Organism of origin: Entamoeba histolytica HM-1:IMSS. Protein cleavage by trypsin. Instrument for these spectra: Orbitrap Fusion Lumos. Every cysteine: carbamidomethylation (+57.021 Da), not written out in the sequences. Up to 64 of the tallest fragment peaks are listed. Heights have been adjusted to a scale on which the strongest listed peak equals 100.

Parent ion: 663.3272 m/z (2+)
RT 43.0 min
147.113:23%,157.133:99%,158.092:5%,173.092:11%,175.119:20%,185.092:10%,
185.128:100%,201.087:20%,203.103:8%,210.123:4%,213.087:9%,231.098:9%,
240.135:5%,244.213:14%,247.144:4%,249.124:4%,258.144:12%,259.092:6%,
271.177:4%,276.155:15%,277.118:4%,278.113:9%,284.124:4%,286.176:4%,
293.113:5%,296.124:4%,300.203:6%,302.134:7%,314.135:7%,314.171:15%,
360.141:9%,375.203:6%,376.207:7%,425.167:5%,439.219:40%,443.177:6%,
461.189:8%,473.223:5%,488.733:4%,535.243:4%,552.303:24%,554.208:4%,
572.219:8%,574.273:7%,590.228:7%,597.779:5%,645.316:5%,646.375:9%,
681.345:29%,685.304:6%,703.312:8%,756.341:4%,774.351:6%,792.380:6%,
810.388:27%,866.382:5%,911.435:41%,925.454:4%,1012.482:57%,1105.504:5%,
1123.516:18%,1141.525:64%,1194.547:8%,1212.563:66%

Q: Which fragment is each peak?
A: 147.113 is y1, 157.133 is a2, 173.092 is int(AE-CO), 185.092 is int(TT-H2O), 185.128 is b2, 201.087 is int(AE), 203.103 is int(TT), 213.087 is int(ET-H2O), 231.098 is int(ET), 258.144 is y2-H2O, 259.092 is int(EE), 276.155 is y2, 284.124 is int(AET-H2O), 286.176 is a3, 293.113 is int(YE), 302.134 is int(AET), 314.171 is b3, 360.141 is int(TEE), 439.219 is y3, 461.189 is int(ETTE), 473.223 is int(TEEL), 535.243 is int(EELY), 552.303 is y4, 597.779 is y10-H2O++, 681.345 is y5, 756.341 is b7-H2O, 774.351 is b7, 792.380 is y6-H2O, 810.388 is y6, 911.435 is y7, 1012.482 is y8, 1123.516 is y9-H2O, 1141.525 is y9, 1194.547 is y10-H2O, 1212.563 is y10

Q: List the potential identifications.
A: IAETTEELYEK
Est. probability: 99%